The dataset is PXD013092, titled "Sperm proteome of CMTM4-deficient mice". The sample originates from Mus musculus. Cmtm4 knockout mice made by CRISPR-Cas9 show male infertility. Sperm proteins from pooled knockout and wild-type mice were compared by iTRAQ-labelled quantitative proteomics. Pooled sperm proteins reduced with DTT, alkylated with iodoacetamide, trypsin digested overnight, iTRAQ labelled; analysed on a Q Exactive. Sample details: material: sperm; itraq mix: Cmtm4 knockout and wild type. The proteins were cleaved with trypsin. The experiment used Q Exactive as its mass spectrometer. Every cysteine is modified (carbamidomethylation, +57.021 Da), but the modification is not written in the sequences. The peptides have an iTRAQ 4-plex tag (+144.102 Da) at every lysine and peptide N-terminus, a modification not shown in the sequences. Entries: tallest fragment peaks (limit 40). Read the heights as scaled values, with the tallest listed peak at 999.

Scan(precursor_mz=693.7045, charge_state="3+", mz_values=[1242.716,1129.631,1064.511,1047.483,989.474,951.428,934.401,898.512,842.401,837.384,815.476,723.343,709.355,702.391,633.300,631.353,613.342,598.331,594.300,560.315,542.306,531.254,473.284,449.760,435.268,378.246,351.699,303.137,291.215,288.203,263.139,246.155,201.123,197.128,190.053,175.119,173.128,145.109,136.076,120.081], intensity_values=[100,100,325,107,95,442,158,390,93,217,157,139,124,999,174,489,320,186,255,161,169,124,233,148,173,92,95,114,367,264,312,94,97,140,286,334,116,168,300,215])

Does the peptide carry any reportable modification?
No.

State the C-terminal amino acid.
Arginine (R).

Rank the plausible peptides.
SQLSAAITVLNNESNFAR (confidence 99%)

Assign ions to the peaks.
120.081 Imm-F
145.109 cleaved tag
173.128 LS-CO internal
175.119 y1
201.123 LS internal
246.155 y2
473.284 b3
542.306 b4-H2O
560.315 b4
594.300 y5
613.342 b5-H2O
631.353 b5
702.391 b6
723.343 y6
815.476 b7
837.384 y7
898.512 b8-H2O
934.401 y8-NH3
951.428 y8
1047.483 y9-NH3
1064.511 y9
1242.716 b11

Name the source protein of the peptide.
Citrate synthase (Csl, Q80X68), residues 166 to 183.

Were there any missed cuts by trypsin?
No.

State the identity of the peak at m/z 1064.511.
You are looking at y9 at m/z 1064.511, which corresponds to the last 9 residues (LNNESNFAR), charge 1+.

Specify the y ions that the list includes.
y1, y2, y5, y6, y7, y8 and y9.